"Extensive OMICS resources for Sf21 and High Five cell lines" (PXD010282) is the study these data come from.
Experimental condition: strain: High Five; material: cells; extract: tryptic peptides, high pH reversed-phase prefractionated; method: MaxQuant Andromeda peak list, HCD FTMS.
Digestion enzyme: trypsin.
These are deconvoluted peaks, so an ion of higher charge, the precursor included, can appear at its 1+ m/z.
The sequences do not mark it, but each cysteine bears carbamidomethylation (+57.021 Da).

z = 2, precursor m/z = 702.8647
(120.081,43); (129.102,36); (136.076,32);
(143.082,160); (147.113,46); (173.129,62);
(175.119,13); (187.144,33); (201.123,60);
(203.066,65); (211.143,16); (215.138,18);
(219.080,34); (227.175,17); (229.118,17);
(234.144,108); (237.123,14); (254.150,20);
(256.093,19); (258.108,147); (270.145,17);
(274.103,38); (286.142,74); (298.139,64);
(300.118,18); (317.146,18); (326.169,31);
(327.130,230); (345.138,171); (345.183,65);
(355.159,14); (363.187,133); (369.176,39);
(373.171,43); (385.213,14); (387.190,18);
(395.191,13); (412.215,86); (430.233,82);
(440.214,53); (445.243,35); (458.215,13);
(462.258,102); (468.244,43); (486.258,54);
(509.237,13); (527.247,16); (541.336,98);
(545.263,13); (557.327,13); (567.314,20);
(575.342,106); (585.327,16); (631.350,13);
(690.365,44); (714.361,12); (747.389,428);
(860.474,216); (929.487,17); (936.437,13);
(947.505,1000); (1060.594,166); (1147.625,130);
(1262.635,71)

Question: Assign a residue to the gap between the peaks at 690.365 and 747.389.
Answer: Between the peaks lies a gap of 57.024, matching glycine (G), for which the residue mass is 57.021.

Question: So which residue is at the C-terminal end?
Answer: Lysine, i.e. K.

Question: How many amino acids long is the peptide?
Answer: It contains 14 residues.

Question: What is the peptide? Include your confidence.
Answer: AADSISLGDLVESK (99%)

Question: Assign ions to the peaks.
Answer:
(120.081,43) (?); (129.102,36) (y1-H2O); (136.076,32) (?);
(143.082,160) (b2); (147.113,46) (y1); (173.129,62) (int. SI-CO);
(175.119,13) (?); (187.144,33) (?); (201.123,60) (int. SI);
(203.066,65) (int. DS); (211.143,16) (?); (215.138,18) (?);
(219.080,34) (?); (227.175,17) (?); (229.118,17) (int. DL);
(234.144,108) (y2); (237.123,14) (?); (254.150,20) (?);
(256.093,19) (int. ADS-H2O); (258.108,147) (b3); (270.145,17) (?);
(274.103,38) (int. ADS); (286.142,74) (int. LGD); (298.139,64) (?);
(300.118,18) (?); (317.146,18) (a4); (326.169,31) (?);
(327.130,230) (b4-H2O); (345.138,171) (b4); (345.183,65) (y3-H2O);
(355.159,14) (?); (363.187,133) (y3); (369.176,39) (?);
(373.171,43) (int. SLGD); (385.213,14) (?); (387.190,18) (int. ADSI);
(395.191,13) (?); (412.215,86) (?); (430.233,82) (?);
(440.214,53) (b5-H2O); (445.243,35) (?); (458.215,13) (?);
(462.258,102) (y4); (468.244,43) (?); (486.258,54) (?);
(509.237,13) (?); (527.247,16) (b6-H2O); (541.336,98) (?);
(545.263,13) (b6); (557.327,13) (y5-H2O); (567.314,20) (?);
(575.342,106) (y5); (585.327,16) (?); (631.350,13) (?);
(690.365,44) (y6); (714.361,12) (?); (747.389,428) (y7);
(860.474,216) (y8); (929.487,17) (y9-H2O); (936.437,13) (?);
(947.505,1000) (y9); (1060.594,166) (y10); (1147.625,130) (y11);
(1262.635,71) (y12)